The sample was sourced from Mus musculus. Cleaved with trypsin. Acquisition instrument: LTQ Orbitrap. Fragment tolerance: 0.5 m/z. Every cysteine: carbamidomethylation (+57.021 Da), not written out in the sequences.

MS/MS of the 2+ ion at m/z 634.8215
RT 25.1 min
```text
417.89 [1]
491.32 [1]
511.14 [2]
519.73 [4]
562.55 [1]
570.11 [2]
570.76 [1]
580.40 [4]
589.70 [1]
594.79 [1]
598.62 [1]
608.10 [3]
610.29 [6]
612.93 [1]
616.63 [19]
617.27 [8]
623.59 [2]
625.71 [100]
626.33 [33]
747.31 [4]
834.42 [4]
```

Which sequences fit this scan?
ETGFSHSQITR(+6) (prob. 0.99)

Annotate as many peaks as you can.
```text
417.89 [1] unknown
491.32 [1] unknown
511.14 [2] unknown
519.73 [4] y9^2
562.55 [1] unknown
570.11 [2] y10^2
570.76 [1] unknown
580.40 [4] unknown
589.70 [1] unknown
594.79 [1] unknown
598.62 [1] unknown
608.10 [3] unknown
610.29 [6] y5
612.93 [1] unknown
616.63 [19] unknown
617.27 [8] unknown
623.59 [2] unknown
625.71 [100] prec-H2O^2
626.33 [33] unknown
747.31 [4] y6
834.42 [4] y7
```

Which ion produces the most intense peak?
The ion prec-H2O^2 accounts for m/z 625.71: the whole peptide after loss of water.

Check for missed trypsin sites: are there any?
No missed sites.